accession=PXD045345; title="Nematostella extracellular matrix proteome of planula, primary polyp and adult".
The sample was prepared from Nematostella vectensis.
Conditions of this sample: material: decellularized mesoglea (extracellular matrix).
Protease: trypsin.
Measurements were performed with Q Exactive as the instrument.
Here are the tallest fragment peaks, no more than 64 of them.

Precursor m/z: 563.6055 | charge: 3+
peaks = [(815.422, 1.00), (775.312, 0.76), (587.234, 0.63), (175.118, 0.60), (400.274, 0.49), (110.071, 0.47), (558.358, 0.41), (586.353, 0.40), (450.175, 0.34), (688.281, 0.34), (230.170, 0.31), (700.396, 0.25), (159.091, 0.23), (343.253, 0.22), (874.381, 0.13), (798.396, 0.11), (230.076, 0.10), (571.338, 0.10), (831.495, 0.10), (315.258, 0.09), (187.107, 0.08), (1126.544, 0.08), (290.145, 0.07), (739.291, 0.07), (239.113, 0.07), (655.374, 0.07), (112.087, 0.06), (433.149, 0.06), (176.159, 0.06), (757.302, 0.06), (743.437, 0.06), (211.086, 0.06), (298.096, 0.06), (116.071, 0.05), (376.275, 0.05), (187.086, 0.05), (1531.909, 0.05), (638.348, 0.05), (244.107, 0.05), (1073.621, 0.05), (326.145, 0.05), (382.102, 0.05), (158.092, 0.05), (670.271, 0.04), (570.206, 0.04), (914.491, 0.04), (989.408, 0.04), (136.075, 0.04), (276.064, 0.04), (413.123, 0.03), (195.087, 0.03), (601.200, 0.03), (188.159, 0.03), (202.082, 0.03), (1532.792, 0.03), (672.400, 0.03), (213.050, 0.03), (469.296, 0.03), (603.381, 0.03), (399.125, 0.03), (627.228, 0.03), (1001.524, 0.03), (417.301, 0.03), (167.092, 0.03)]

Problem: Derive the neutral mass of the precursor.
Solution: Mass (neutral) 1687.795 Da, computed as (m/z − 1.00728) × 3.

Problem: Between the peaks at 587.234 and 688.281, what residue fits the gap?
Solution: Gap: 101.047 | Match: threonine (T) | Residue mass: 101.048

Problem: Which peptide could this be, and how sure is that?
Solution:
- [+229.1629]-LGWNDVSTHC[+57.0215]DR: secure

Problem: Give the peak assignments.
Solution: y1 at 175.118, y2 at 290.145, y3 at 450.175, y4 at 587.234, y5 at 688.281, y6 at 775.312, y7 at 874.381, y8 at 989.408, b1 at 343.253, b2 at 400.274, b3 at 586.353, b4 at 700.396, b5 at 815.422, b6 at 914.491, b7 at 1001.524, y1-NH3 at 158.092, y3-NH3 at 433.149, y4-NH3 at 570.206, y5-H2O at 670.271, y6-H2O at 757.302, b5-NH3 at 798.396, a1 at 315.258, a3 at 558.358, a4 at 672.400, VS internal at 187.107, ND-CO internal at 202.082, ND internal at 230.076, TH internal at 239.113, GW internal at 244.107, C[+57.0215]D internal at 276.064, HC[+57.0215] internal at 298.096, STH internal at 326.145, HC[+57.0215]D internal at 413.123, imm H at 110.071, imm R-NH3 at 112.087, imm W at 159.091, whole tag at 230.170